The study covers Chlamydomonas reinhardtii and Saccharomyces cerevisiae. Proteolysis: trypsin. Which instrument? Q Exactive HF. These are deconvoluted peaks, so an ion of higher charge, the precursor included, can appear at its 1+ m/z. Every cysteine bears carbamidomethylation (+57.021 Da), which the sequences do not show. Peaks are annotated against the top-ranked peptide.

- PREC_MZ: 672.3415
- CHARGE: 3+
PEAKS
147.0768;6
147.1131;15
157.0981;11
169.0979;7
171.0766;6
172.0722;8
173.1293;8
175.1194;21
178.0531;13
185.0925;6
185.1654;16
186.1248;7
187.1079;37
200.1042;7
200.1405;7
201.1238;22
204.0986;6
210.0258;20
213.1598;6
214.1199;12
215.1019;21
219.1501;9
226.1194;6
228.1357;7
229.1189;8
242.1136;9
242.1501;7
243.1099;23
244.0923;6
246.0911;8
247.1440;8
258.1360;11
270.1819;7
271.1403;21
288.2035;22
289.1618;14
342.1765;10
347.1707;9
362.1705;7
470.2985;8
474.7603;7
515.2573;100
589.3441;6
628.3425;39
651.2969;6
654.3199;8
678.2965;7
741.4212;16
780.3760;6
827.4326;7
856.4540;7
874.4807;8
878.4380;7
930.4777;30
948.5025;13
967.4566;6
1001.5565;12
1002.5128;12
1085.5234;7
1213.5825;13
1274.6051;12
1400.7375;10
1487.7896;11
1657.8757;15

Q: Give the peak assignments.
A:
y1 +R: 175.1194
y2 +N: 289.1618
y4 +PE: 515.2573
y4²⁺: 258.1360
y5 +L: 628.3425
y6 +I: 741.4212
y7 +D: 856.4540
y9 +ND: 1085.5234
y10 +Q: 1213.5825
y14²⁺: 827.4326
b2 +DV: 215.1019
b3 +F: 362.1705
b11: 1274.6051
a2: 187.1079
int. FAQ: 347.1707

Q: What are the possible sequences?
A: DVFAQLKQNDDILPENR
Estimated confidence: very strong
Alternative assignments: n/a

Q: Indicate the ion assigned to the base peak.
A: m/z: 515.2573 | Ion: y4 | Description: the last 4 residues (PENR), charge 1+

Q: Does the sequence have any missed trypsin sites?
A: No cut occurred after K7, so the count is 1.

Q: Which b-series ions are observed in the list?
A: b2, b3 and b11.

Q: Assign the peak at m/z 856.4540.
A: It is y7 at m/z 856.4540: the last 7 residues (DILPENR), charge 1+.